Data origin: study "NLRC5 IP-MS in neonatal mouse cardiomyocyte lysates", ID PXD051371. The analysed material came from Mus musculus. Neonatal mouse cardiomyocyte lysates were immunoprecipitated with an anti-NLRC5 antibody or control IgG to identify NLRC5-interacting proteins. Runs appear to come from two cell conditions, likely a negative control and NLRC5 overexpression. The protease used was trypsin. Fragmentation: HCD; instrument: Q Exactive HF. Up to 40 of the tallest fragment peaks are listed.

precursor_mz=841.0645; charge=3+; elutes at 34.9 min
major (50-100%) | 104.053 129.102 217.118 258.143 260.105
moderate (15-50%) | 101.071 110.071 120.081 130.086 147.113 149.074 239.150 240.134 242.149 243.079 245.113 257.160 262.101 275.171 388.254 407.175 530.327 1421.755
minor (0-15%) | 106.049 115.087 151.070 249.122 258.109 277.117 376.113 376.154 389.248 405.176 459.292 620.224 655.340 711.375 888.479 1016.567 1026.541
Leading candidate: TE[+14.0157]MEDLMSSKDDVGKSVHELEK, probability 40% or something else, probability 60%
Annotated peaks:
imm(M)	104.053
imm(H)	110.071
y1-H2O	129.102
y1-NH3	130.086
y1	147.113
a2	217.118
b2	245.113
y2-H2O	258.143
b3	376.154
b5	620.224
y5	655.340